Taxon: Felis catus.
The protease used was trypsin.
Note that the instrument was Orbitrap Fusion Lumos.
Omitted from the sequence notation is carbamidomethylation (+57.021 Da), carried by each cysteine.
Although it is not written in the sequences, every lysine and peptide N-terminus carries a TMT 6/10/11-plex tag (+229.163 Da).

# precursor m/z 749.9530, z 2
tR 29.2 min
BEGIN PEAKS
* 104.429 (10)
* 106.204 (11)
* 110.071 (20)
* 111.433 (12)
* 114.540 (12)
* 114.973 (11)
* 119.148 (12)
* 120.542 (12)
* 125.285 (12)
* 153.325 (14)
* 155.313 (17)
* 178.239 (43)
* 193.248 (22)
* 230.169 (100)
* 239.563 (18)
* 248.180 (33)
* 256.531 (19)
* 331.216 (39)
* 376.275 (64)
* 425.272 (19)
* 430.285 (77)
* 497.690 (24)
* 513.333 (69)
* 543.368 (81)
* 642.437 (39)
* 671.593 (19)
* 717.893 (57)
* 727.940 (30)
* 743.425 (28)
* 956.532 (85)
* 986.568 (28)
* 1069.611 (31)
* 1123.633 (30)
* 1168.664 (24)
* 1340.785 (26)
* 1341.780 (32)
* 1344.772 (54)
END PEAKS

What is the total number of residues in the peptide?
It contains 9 residues.

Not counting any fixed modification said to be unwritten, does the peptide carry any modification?
No modifications to list.

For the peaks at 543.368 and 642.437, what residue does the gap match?
With a residue mass of 99.068, valine (V) matches the gap of 99.069.

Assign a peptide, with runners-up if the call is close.
TVIVNTEHK (prob. 99%)

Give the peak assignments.
376.275 is y_1, 513.333 is y_2, 743.425 is y_4, 956.532 is y_6, 1069.611 is y_7, 331.216 is b_1, 430.285 is b_2, 543.368 is b_3, 642.437 is b_4, 986.568 is b_7, 1123.633 is b_8, 110.071 is imm. H, 230.169 is intact tag

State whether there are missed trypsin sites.
Zero missed sites.